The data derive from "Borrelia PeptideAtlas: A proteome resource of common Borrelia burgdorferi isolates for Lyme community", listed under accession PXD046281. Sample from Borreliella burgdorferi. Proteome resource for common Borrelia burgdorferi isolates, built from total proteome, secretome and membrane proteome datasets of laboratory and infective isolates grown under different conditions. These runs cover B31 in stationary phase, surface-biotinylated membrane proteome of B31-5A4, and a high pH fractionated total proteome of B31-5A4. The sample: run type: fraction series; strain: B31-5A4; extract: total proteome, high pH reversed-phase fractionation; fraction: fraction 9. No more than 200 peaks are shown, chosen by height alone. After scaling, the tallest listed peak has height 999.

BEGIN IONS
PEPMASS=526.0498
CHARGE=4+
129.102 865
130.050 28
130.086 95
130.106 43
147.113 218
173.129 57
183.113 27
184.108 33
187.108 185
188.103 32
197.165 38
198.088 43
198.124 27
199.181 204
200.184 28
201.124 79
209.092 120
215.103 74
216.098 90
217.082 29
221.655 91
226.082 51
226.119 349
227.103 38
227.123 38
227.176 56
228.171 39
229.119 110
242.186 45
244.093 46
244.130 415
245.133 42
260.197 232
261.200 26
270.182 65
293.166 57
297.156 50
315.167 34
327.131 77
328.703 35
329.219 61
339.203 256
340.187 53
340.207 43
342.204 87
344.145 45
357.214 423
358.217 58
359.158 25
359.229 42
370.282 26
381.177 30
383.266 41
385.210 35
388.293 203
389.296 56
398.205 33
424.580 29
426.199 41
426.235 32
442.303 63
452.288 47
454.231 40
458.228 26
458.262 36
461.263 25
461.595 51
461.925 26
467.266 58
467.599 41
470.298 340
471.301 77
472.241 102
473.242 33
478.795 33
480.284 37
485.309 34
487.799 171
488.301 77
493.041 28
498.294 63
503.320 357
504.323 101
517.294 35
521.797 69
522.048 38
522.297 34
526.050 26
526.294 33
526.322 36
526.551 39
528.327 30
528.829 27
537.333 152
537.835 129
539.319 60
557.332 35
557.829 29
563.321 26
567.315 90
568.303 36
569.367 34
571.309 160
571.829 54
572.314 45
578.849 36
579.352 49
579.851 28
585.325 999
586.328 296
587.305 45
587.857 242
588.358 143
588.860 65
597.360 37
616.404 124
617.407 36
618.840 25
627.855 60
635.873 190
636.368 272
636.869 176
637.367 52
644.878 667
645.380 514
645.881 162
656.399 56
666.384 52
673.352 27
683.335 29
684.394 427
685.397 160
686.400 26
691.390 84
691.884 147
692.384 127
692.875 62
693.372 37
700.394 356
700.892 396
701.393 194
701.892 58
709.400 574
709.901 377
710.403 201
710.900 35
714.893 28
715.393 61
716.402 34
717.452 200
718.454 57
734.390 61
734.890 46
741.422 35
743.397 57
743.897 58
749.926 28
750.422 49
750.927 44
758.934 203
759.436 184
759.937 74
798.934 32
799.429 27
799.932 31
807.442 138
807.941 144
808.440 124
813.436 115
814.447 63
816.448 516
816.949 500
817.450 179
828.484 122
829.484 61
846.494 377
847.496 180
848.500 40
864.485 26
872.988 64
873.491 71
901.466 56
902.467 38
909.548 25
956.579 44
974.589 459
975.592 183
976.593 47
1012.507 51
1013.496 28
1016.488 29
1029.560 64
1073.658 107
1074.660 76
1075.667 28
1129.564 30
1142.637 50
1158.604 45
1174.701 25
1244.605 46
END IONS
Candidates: no peptide assigned
Measured neutral mass: 2100.170 Da